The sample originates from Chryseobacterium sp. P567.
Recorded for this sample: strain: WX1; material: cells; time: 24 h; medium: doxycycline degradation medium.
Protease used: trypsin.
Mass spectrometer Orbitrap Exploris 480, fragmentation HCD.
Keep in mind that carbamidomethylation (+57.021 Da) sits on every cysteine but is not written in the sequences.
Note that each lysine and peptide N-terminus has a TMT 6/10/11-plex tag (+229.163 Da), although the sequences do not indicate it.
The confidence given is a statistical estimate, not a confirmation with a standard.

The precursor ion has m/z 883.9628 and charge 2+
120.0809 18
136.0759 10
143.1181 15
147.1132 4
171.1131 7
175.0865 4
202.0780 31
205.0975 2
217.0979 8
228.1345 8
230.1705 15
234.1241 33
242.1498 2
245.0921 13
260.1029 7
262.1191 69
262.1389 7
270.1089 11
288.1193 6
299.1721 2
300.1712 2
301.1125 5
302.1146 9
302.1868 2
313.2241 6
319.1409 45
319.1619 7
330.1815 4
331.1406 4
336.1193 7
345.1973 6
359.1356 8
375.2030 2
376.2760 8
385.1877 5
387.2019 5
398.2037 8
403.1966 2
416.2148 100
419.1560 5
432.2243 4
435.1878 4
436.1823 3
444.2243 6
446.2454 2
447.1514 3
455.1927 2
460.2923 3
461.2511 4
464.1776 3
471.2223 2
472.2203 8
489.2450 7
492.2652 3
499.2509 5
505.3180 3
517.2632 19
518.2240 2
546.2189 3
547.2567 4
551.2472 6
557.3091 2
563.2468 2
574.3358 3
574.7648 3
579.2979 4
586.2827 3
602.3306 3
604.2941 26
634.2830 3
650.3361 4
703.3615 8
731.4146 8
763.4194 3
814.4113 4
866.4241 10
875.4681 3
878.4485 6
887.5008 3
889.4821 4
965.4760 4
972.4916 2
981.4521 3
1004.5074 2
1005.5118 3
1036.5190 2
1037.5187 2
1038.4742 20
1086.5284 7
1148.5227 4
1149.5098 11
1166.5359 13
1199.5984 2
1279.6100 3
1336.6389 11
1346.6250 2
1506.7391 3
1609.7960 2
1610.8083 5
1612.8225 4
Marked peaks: Imm-F at 120.0809; tag ion at 230.1705; b1 at 345.1973; y1 at 376.2760; b2 at 492.2652; y2 at 505.3180; b3 at 579.2979; b4 at 650.3361; y11-NH3²⁺ at 703.3615; y4 at 731.4146; b5 at 763.4194; b6 at 878.4485; y6 at 889.4821; b7 at 965.4760; y7 at 1004.5074; y7 iso1 at 1005.5118; b8 at 1036.5190; b8 iso1 at 1037.5187
Best match: DFSAIDSAPEEK
Confidence: 0.90
Close rivals: nothing close
PTMs: only the fixed ones; Chemical formula: C72[13C]8H125N15[15N]2O27; Calculated mass: 1765.9140 Da; Matched intensity: 13%; Bond coverage: 10 of 11; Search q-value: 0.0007; Observed mass: 1765.911 Da; Order not shown by the fragments: P9-E10